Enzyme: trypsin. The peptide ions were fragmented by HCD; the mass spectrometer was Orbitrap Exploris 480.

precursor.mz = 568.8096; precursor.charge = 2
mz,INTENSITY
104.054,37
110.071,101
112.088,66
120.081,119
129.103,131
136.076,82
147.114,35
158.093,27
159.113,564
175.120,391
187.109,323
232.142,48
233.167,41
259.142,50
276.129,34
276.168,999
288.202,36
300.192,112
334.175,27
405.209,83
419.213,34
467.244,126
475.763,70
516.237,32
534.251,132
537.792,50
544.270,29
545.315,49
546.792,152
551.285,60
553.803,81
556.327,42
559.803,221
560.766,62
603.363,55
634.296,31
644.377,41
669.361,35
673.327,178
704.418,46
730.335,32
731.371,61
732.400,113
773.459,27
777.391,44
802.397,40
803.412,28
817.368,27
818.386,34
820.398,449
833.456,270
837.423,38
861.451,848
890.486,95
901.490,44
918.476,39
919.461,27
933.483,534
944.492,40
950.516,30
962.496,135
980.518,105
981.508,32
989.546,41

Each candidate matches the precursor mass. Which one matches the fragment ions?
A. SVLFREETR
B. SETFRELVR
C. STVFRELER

A: SVLFREETR. Tally of matched b and y ions: 14 for A, 2 for B and 3 for C.

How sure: 99%
Marked peaks: 112.088 imm R-NH3 | 120.081 imm F | 158.093 y1-NH3 | 159.113 a2 | 175.120 y1 | 187.109 b2 | 259.142 y2-NH3 | 276.168 y2 | 300.192 b3 | 405.209 y3 | 419.213 y6++ | 467.244 y7-NH3++ | 475.763 y7++ | 516.237 y4-H2O | 534.251 y4 | 559.803 precursor-H2O++ | 603.363 b5 | 673.327 y5-NH3 | 732.400 b6 | 820.398 y6-NH3 | 833.456 a7 | 837.423 y6 | 861.451 b7 | 933.483 y7-NH3 | 944.492 b8-H2O | 950.516 y7 | 962.496 b8